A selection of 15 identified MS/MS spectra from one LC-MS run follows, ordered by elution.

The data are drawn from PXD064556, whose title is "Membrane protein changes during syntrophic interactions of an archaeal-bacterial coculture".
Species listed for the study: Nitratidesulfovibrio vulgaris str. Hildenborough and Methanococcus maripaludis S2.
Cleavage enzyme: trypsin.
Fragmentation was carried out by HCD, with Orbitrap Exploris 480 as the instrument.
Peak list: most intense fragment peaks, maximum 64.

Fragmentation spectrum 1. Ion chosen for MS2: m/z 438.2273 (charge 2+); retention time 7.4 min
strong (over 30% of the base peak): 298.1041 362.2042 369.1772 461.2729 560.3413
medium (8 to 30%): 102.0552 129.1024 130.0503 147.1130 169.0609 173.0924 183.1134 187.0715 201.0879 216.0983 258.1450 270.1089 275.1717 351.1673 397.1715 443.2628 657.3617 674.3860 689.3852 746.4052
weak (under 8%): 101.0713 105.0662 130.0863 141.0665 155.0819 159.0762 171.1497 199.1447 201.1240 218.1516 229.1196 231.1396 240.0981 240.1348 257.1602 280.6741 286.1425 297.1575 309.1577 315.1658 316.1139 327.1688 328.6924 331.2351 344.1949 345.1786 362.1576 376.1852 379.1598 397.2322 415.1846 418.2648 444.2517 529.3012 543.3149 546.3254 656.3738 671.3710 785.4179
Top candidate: EGEVVSQK, 99%
Peak identities: 147.1130 -> y1, 275.1717 -> y2, 362.2042 -> y3, 461.2729 -> y4, 231.1396 -> y4(2+), 560.3413 -> y5, 280.6741 -> y5(2+), 689.3852 -> y6, 746.4052 -> y7, 187.0715 -> b2, 316.1139 -> b3, 415.1846 -> b4, 129.1024 -> y1-18, 130.0863 -> y1-17, 257.1602 -> y2-18, 258.1450 -> y2-17, 344.1949 -> y3-18, 345.1786 -> y3-17, 443.2628 -> y4-18, 543.3149 -> y5-17, 671.3710 -> y6-18, 169.0609 -> b2-18, 298.1041 -> b3-18, 397.1715 -> b4-18, 102.0552 -> a1, 159.0762 -> a2, 171.1497 -> internal VV-28, 199.1447 -> internal VV, 201.1240 -> internal EV-28, 216.0983 -> internal SQ, 229.1196 -> internal EV, 286.1425 -> internal GEV, 297.1575 -> internal VSQ-18, 315.1658 -> internal VSQ, 101.0713 -> imm. Q

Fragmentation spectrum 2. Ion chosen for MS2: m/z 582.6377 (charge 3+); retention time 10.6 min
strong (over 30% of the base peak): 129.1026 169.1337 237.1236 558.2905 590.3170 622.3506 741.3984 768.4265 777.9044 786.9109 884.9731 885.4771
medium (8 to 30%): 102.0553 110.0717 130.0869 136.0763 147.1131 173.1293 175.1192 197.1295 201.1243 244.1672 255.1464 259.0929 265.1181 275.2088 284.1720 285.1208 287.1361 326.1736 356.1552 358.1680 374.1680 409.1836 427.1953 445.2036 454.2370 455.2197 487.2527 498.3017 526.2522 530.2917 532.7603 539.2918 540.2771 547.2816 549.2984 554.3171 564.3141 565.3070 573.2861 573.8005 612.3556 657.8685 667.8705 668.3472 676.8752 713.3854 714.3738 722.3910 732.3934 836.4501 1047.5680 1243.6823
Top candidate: TYEELDVKPHHIHK, 99%
Peak identities: 147.1131 -> y1, 284.1720 -> y2, 768.4265 -> y6, 498.3017 -> y8(2+), 612.3556 -> y10(2+), 676.8752 -> y11(2+), 741.3984 -> y12(2+), 265.1181 -> b2, 129.1026 -> y1-18, 130.0869 -> y1-17, 667.8705 -> y11-18(2+), 732.3934 -> y12-18(2+), 237.1236 -> a2, 102.0553 -> imm. E, 110.0717 -> imm. H, 136.0763 -> imm. Y

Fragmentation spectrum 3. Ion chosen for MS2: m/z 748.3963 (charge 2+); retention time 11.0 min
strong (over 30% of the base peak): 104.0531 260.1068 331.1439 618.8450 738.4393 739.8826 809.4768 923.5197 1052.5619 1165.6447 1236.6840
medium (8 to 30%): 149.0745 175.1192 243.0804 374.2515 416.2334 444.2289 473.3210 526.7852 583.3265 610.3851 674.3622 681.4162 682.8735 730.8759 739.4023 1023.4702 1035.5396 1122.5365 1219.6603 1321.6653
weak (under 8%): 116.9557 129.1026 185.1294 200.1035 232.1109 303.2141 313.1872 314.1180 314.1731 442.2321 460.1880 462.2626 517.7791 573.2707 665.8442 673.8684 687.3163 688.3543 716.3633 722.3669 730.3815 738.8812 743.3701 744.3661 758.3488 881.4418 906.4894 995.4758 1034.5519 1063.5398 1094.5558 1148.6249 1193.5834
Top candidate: MQALENAGAHVAKR, 99%
Peak identities: 175.1192 -> y1, 303.2141 -> y2, 374.2515 -> y3, 473.3210 -> y4, 610.3851 -> y5, 681.4162 -> y6, 738.4393 -> y7, 809.4768 -> y8, 923.5197 -> y9, 462.2626 -> y9(2+), 1052.5619 -> y10, 526.7852 -> y10(2+), 1165.6447 -> y11, 583.3265 -> y11(2+), 1236.6840 -> y12, 618.8450 -> y12(2+), 682.8735 -> y13(2+), 260.1068 -> b2, 331.1439 -> b3, 444.2289 -> b4, 573.2707 -> b5, 687.3163 -> b6, 758.3488 -> b7, 1023.4702 -> b10, 1122.5365 -> b11, 1193.5834 -> b12, 1321.6653 -> b13, 906.4894 -> y9-17, 1034.5519 -> y10-18, 1035.5396 -> y10-17, 517.7791 -> y10-18(2+), 1148.6249 -> y11-17, 1219.6603 -> y12-17, 673.8684 -> y13-18(2+), 674.3622 -> y13-17(2+), 243.0804 -> b2-17, 314.1180 -> b3-17, 232.1109 -> a2, 416.2334 -> a4, 995.4758 -> a10, 739.8826 -> precursor-17(2+), 185.1294 -> internal AL, 200.1035 -> internal QA, 313.1872 -> internal QAL, 314.1731 -> internal ALE, 442.2321 -> internal QALE, 104.0531 -> imm. M

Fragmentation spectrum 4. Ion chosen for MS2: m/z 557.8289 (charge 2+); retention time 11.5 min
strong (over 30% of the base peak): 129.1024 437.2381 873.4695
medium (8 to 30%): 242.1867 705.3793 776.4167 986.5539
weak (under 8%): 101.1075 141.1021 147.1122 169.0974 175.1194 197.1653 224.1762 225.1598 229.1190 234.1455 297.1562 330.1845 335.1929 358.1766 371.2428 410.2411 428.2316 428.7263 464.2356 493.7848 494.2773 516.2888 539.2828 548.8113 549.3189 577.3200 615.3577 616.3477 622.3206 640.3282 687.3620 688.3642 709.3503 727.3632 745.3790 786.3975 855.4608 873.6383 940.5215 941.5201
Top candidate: KLPAQIETSK, 99%
Peak identities: 147.1122 -> y1, 234.1455 -> y2, 335.1929 -> y3, 464.2356 -> y4, 577.3200 -> y5, 705.3793 -> y6, 776.4167 -> y7, 873.4695 -> y8, 437.2381 -> y8(2+), 986.5539 -> y9, 493.7848 -> y9(2+), 242.1867 -> b2, 129.1024 -> y1-18, 687.3620 -> y6-18, 855.4608 -> y8-18, 428.2316 -> y8-18(2+), 428.7263 -> y8-17(2+), 224.1762 -> b2-18, 225.1598 -> b2-17, 101.1075 -> a1, 549.3189 -> precursor-17(2+), 141.1021 -> internal PA-28, 169.0974 -> internal PA, 297.1562 -> internal PAQ, 410.2411 -> internal LPAQ, 539.2828 -> internal PAQIE, 640.3282 -> internal PAQIET

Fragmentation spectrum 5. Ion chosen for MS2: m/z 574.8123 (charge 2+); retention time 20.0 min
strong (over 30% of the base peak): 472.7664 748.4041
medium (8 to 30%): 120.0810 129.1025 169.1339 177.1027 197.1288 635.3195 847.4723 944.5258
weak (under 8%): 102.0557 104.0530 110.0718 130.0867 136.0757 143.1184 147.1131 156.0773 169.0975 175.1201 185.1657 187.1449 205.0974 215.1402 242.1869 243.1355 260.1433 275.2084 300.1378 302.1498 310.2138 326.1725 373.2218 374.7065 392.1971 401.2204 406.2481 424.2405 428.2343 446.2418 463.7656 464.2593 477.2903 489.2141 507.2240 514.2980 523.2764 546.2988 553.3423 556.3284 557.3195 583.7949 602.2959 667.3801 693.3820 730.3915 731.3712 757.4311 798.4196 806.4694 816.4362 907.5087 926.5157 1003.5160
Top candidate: GFPVIKDGGMK, 99%
Peak identities: 147.1131 -> y1, 392.1971 -> y4, 507.2240 -> y5, 635.3195 -> y6, 748.4041 -> y7, 374.7065 -> y7(2+), 847.4723 -> y8, 424.2405 -> y8(2+), 944.5258 -> y9, 472.7664 -> y9(2+), 546.2988 -> y10(2+), 205.0974 -> b2, 302.1498 -> b3, 401.2204 -> b4, 514.2980 -> b5, 757.4311 -> b7, 129.1025 -> y1-18, 130.0867 -> y1-17, 260.1433 -> y2-18, 489.2141 -> y5-18, 730.3915 -> y7-18, 731.3712 -> y7-17, 926.5157 -> y9-18, 463.7656 -> y9-18(2+), 177.1027 -> a2, 373.2218 -> a4, 169.1339 -> internal PV-28, 197.1288 -> internal PV, 242.1869 -> internal IK, 310.2138 -> internal PVI, 104.0530 -> imm. M, 120.0810 -> imm. F

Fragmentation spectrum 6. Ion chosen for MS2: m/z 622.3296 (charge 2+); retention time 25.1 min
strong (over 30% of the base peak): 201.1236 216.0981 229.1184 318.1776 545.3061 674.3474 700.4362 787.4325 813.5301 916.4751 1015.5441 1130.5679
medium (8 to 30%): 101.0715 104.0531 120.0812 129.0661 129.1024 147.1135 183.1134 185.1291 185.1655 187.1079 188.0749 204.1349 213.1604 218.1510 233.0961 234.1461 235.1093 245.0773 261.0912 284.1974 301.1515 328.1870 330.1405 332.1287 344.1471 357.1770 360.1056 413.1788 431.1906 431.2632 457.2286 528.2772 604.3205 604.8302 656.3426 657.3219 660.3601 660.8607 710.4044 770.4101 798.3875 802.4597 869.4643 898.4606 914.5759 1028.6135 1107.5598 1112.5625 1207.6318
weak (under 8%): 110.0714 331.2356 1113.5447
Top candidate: IDVELENINGK, 99%
Peak identities: 147.1135 -> y1, 204.1349 -> y2, 318.1776 -> y3, 431.2632 -> y4, 545.3061 -> y5, 674.3474 -> y6, 787.4325 -> y7, 916.4751 -> y8, 1015.5441 -> y9, 1130.5679 -> y10, 229.1184 -> b2, 328.1870 -> b3, 457.2286 -> b4, 129.1024 -> y1-18, 187.1079 -> y2-17, 301.1515 -> y3-17, 528.2772 -> y5-17, 656.3426 -> y6-18, 657.3219 -> y6-17, 770.4101 -> y7-17, 898.4606 -> y8-18, 1112.5625 -> y10-18, 1113.5447 -> y10-17, 201.1236 -> a2, 344.1471 -> internal DVE, 357.1770 -> internal LEN
Likely interfering peptide: TNNTIGQALLAK, charge 2, m/z 622.36; its peaks: 216.0981 -> b2, 218.1510 -> y2, 330.1405 -> b3, 331.2356 -> y3, 431.1906 -> b4, 700.4362 -> y7, 1028.6135 -> y10

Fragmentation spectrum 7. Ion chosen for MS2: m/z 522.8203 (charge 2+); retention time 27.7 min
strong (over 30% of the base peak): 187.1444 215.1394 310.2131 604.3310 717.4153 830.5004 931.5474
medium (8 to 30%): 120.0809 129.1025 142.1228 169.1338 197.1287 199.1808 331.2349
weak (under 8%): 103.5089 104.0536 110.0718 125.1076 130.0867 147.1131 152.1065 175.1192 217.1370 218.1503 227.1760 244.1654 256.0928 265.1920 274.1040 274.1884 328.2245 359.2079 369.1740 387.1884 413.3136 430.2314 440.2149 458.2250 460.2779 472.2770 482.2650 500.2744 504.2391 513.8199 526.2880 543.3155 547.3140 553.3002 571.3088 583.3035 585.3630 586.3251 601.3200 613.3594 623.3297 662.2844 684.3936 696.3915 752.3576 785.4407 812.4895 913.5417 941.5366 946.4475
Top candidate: ITLIGSELAK, 99%
Peak identities: 147.1131 -> y1, 218.1503 -> y2, 331.2349 -> y3, 460.2779 -> y4, 547.3140 -> y5, 604.3310 -> y6, 717.4153 -> y7, 359.2079 -> y7(2+), 830.5004 -> y8, 931.5474 -> y9, 215.1394 -> b2, 328.2245 -> b3, 585.3630 -> b6, 129.1025 -> y1-18, 130.0867 -> y1-17, 586.3251 -> y6-18, 812.4895 -> y8-18, 913.5417 -> y9-18, 197.1287 -> b2-18, 310.2131 -> b3-18, 696.3915 -> b7-18, 187.1444 -> a2, 199.1808 -> internal LI-28, 227.1760 -> internal LI, 256.0928 -> internal GSE-18, 274.1040 -> internal GSE, 387.1884 -> internal IGSE

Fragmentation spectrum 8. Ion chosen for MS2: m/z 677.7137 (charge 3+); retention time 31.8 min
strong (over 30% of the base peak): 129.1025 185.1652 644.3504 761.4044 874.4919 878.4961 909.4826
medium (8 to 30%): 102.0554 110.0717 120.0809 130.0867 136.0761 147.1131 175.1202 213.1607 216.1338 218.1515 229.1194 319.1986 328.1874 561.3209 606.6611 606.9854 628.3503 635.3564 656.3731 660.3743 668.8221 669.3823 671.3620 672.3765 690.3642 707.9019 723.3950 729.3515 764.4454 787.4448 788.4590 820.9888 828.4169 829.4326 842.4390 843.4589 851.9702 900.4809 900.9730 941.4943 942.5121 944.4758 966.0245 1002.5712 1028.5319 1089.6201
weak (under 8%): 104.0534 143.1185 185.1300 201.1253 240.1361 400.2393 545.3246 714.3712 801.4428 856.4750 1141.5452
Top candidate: VLDEKENISKIAEELTAK picked at isotope +1, 90%
Peak identities: 147.1131 -> y1, 218.1515 -> y2, 319.1986 -> y3, 561.3209 -> y5, 690.3642 -> y6, 761.4044 -> y7, 874.4919 -> y8, 1002.5712 -> y9, 1089.6201 -> y10, 723.3950 -> y13(2+), 787.4448 -> y14(2+), 851.9702 -> y15(2+), 909.4826 -> y16(2+), 606.6611 -> y16(3+), 966.0245 -> y17(2+), 644.3504 -> y17(3+), 213.1607 -> b2, 328.1874 -> b3, 714.3712 -> b6, 828.4169 -> b7, 941.4943 -> b8, 1028.5319 -> b9, 635.3564 -> b11(2+), 856.4750 -> b15(2+), 942.5121 -> b17(2+), 129.1025 -> y1-18, 130.0867 -> y1-17, 201.1253 -> y2-17, 843.4589 -> y15-17(2+), 900.4809 -> y16-18(2+), 900.9730 -> y16-17(2+), 185.1652 -> a2, 671.3620 -> precursor-18(3+), 185.1300 -> internal IA, 216.1338 -> internal SK, 229.1194 -> internal LD, 102.0554 -> imm. E

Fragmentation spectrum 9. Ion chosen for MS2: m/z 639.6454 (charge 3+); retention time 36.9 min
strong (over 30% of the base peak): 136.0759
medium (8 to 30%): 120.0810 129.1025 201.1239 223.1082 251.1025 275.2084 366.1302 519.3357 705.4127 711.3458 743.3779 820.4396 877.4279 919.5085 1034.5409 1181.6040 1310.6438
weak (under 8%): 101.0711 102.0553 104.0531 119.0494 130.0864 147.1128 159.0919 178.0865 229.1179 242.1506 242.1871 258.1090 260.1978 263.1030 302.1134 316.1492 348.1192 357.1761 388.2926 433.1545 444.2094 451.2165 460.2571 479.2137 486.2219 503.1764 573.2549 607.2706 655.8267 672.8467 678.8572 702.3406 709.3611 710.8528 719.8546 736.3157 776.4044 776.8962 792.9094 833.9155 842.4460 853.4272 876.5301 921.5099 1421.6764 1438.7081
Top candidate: YSDLQEFDVDWMIKK, 99%
Peak identities: 147.1128 -> y1, 275.2084 -> y2, 388.2926 -> y3, 519.3357 -> y4, 705.4127 -> y5, 820.4396 -> y6, 919.5085 -> y7, 460.2571 -> y7(2+), 1034.5409 -> y8, 1181.6040 -> y9, 1310.6438 -> y10, 655.8267 -> y10(2+), 1438.7081 -> y11, 719.8546 -> y11(2+), 776.4044 -> y12(2+), 833.9155 -> y13(2+), 877.4279 -> y14(2+), 251.1025 -> b2, 366.1302 -> b3, 479.2137 -> b4, 607.2706 -> b5, 736.3157 -> b6, 129.1025 -> y1-18, 130.0864 -> y1-17, 1421.6764 -> y11-17, 710.8528 -> y11-18(2+), 711.3458 -> y11-17(2+), 348.1192 -> b3-18, 223.1082 -> a2, 451.2165 -> a4, 201.1239 -> internal DL-28, 229.1179 -> internal DL, 242.1506 -> internal LQ, 242.1871 -> internal IK, 258.1090 -> internal QE, 263.1030 -> internal FD, 302.1134 -> internal DW, 316.1492 -> internal SDL, 357.1761 -> internal DLQ, 433.1545 -> internal DWM, 444.2094 -> internal SDLQ, 486.2219 -> internal DLQE, 101.0711 -> imm. Q, 102.0553 -> imm. E, 104.0531 -> imm. M, 120.0810 -> imm. F, 136.0759 -> imm. Y, 159.0919 -> imm. W

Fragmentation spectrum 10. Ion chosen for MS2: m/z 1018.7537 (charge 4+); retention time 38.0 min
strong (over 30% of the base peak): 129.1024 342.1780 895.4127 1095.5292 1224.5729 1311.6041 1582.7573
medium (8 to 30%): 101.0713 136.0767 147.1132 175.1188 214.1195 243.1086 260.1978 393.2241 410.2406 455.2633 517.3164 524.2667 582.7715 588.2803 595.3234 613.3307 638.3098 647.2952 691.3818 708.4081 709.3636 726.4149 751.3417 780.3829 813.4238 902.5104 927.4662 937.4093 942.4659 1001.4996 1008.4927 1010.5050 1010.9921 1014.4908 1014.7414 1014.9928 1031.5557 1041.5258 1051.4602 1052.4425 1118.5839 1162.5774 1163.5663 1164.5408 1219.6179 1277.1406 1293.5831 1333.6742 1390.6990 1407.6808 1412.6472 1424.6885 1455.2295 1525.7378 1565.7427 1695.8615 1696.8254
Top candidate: KWASDYGENLEINDLDQAKEQYETLSEEQKAWLK, 90%
Peak identities: 147.1132 -> y1, 260.1978 -> y2, 517.3164 -> y4, 902.5104 -> y7, 1031.5557 -> y8, 1118.5839 -> y9, 1162.5774 -> y19(2+), 1333.6742 -> y22(2+), 588.2803 -> b5, 751.3417 -> b6, 937.4093 -> b8, 1051.4602 -> b9, 1164.5408 -> b10, 582.7715 -> b10(2+), 1293.5831 -> b11, 647.2952 -> b11(2+), 1224.5729 -> b21(2+), 1014.4908 -> b26(3+), 129.1024 -> y1-18, 1412.6472 -> b24-17(2+), 101.0713 -> imm. Q, 136.0767 -> imm. Y

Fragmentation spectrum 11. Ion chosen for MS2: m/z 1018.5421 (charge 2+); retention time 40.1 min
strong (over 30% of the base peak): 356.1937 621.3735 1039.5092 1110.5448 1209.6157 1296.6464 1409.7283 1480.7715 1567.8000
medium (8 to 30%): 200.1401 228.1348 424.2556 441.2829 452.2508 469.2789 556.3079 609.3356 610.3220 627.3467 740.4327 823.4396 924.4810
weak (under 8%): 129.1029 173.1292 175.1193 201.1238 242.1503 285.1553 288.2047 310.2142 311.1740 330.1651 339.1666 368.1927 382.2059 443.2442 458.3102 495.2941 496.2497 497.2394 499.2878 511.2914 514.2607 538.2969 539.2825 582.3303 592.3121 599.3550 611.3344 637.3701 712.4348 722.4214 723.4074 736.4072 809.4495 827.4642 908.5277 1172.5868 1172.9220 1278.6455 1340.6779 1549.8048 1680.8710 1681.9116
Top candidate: AGINISALSVADTSDYGILR, 99%
Peak identities: 175.1193 -> y1, 288.2047 -> y2, 458.3102 -> y4, 621.3735 -> y5, 736.4072 -> y6, 823.4396 -> y7, 924.4810 -> y8, 1039.5092 -> y9, 1110.5448 -> y10, 1209.6157 -> y11, 1296.6464 -> y12, 1409.7283 -> y13, 1480.7715 -> y14, 1567.8000 -> y15, 1680.8710 -> y16, 242.1503 -> b3, 356.1937 -> b4, 469.2789 -> b5, 556.3079 -> b6, 627.3467 -> b7, 740.4327 -> b8, 827.4642 -> b9, 441.2829 -> y4-17, 1278.6455 -> y12-18, 339.1666 -> b4-17, 452.2508 -> b5-17, 538.2969 -> b6-18, 539.2825 -> b6-17, 609.3356 -> b7-18, 610.3220 -> b7-17, 722.4214 -> b8-18, 723.4074 -> b8-17, 809.4495 -> b9-18, 908.5277 -> b10-18, 599.3550 -> a7, 712.4348 -> a8, 173.1292 -> internal IS-28, 200.1401 -> internal IN-28, 201.1238 -> internal IS, 228.1348 -> internal IN, 285.1553 -> internal GIN

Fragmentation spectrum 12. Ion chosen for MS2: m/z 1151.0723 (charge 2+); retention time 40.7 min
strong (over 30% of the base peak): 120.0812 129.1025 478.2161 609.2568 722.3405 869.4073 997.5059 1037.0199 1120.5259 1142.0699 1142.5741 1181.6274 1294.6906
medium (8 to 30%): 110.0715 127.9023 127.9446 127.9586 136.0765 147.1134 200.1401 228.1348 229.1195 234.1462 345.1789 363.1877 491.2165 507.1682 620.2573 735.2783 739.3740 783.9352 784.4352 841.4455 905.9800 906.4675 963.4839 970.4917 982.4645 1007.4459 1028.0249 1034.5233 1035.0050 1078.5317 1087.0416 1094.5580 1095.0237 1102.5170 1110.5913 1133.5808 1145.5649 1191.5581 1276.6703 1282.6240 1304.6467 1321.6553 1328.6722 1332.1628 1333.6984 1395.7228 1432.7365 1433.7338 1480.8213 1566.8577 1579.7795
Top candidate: LDFDEDSGKIALKFLMDESK, 99%
Peak identities: 147.1134 -> y1, 234.1462 -> y2, 363.1877 -> y3, 478.2161 -> y4, 609.2568 -> y5, 722.3405 -> y6, 869.4073 -> y7, 997.5059 -> y8, 1110.5913 -> y9, 1181.6274 -> y10, 1566.8577 -> y14, 783.9352 -> y14(2+), 841.4455 -> y15(2+), 905.9800 -> y16(2+), 963.4839 -> y17(2+), 1037.0199 -> y18(2+), 229.1195 -> b2, 491.2165 -> b4, 620.2573 -> b5, 735.2783 -> b6, 1007.4459 -> b9, 1120.5259 -> b10, 1191.5581 -> b11, 1304.6467 -> b12, 1432.7365 -> b13, 129.1025 -> y1-18, 345.1789 -> y3-18, 1028.0249 -> y18-18(2+), 1102.5170 -> b10-18, 1142.0699 -> precursor-18(2+), 1142.5741 -> precursor-17(2+), 120.0812 -> imm. F, 784.4352 -> y14(2+)+i, 1433.7338 -> b13+i

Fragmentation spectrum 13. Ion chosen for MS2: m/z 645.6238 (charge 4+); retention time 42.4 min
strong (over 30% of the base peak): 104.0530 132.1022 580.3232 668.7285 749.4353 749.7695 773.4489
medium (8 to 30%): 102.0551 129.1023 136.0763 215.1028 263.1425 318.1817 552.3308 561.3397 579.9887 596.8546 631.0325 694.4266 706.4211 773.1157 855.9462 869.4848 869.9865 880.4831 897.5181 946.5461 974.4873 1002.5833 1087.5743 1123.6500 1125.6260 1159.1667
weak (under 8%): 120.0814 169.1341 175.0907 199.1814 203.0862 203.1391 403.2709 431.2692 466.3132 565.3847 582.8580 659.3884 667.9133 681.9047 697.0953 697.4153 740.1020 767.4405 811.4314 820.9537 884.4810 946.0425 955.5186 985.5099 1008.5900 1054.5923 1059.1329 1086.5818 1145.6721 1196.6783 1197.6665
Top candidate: RLPVVEGEKLAGIVTRGDLIEAMI, 99%
Peak identities: 132.1022 -> y1, 263.1425 -> y2, 466.3132 -> b4, 565.3847 -> b5, 694.4266 -> b6, 880.4831 -> b8, 1008.5900 -> b9, 561.3397 -> b10(2+), 596.8546 -> b11(2+), 681.9047 -> b13(2+), 946.0425 -> b18(2+), 631.0325 -> b18(3+), 1002.5833 -> b19(2+), 668.7285 -> b19(3+), 1059.1329 -> b20(2+), 706.4211 -> b20(3+), 1123.6500 -> b21(2+), 749.4353 -> b21(3+), 1159.1667 -> b22(2+), 773.1157 -> b22(3+), 552.3308 -> b10-18(2+), 773.4489 -> b15-17(2+), 175.0907 -> internal AM-28, 203.0862 -> internal AM, 102.0551 -> imm. E, 104.0530 -> imm. M, 749.7695 -> b21(3+)+i, 946.5461 -> b18(2+)+i

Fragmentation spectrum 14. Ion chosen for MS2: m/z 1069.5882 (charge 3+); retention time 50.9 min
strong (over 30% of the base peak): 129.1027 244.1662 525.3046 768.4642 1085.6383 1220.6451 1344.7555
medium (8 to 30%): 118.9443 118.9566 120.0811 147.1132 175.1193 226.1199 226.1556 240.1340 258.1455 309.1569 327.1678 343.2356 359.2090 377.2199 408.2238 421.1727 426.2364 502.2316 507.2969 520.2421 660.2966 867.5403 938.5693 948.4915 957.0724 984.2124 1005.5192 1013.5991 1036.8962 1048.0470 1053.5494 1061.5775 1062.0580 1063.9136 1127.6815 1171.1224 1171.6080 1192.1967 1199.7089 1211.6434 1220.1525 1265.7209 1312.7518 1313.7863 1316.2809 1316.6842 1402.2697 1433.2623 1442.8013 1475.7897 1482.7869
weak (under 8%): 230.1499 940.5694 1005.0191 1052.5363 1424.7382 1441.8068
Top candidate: VGTFDGTFEDILKITKENIFAVPQTVVPK, 90%
Peak identities: 147.1132 -> y1, 244.1662 -> y2, 343.2356 -> y3, 768.4642 -> y7, 867.5403 -> y8, 938.5693 -> y9, 1085.6383 -> y10, 1441.8068 -> y13, 258.1455 -> b3, 520.2421 -> b5, 1005.0191 -> b18(2+), 1220.1525 -> b22(2+), 226.1556 -> y2-18, 240.1340 -> b3-18, 502.2316 -> b5-18, 660.2966 -> b7-18, 1211.6434 -> b22-17(2+), 129.1027 -> a2, 230.1499 -> a3, 1063.9136 -> precursor-17(3+), 226.1199 -> internal PQ, 309.1569 -> internal PQT-18, 327.1678 -> internal PQT, 421.1727 -> internal GTFD, 426.2364 -> internal VPQT, 525.3046 -> internal PQTVV, 120.0811 -> imm. F, 1442.8013 -> y13+i

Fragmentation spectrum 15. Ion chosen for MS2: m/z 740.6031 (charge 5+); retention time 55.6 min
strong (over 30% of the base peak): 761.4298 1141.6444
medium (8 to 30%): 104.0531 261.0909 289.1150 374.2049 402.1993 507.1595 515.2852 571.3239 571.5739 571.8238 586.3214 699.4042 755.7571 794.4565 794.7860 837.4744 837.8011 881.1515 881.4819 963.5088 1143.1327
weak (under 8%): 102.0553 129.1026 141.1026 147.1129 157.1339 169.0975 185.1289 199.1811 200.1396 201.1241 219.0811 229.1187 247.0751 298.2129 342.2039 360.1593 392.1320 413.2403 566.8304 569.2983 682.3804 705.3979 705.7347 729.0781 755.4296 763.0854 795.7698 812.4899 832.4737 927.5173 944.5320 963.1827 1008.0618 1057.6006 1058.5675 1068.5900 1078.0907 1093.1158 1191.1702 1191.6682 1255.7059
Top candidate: SSNIIALIDMMEVPAVQLQEIRDKIRDQMTLK, 99%
Peak identities: 147.1129 -> y1, 566.8304 -> y9(2+), 1008.0618 -> y16(2+), 1057.6006 -> y17(2+), 705.3979 -> y17(3+), 1093.1158 -> y18(2+), 729.0781 -> y18(3+), 1141.6444 -> y19(2+), 761.4298 -> y19(3+), 1191.1702 -> y20(2+), 794.4565 -> y20(3+), 1255.7059 -> y21(2+), 837.4744 -> y21(3+), 881.1515 -> y22(3+), 963.1827 -> y24(3+), 289.1150 -> b3, 402.1993 -> b4, 515.2852 -> b5, 586.3214 -> b6, 699.4042 -> b7, 812.4899 -> b8, 927.5173 -> b9, 1058.5675 -> b10, 129.1026 -> y1-18, 569.2983 -> b6-17, 682.3804 -> b7-17, 374.2049 -> a4, 141.1026 -> internal PA-28, 157.1339 -> internal IA-28, 169.0975 -> internal PA, 185.1289 -> internal IA, 201.1241 -> internal ID-28, 219.0811 -> internal DM-28, 229.1187 -> internal ID, 247.0751 -> internal DM, 261.0909 -> internal ME, 298.2129 -> internal IIA, 342.2039 -> internal LID, 360.1593 -> internal IDM, 392.1320 -> internal MME, 413.2403 -> internal ALID, 507.1595 -> internal DMME, 102.0553 -> imm. E, 104.0531 -> imm. M, 705.7347 -> y17(3+)+i, 794.7860 -> y20(3+)+i, 881.4819 -> y22(3+)+i, 963.5088 -> y24(3+)+i, 1191.6682 -> y20(2+)+i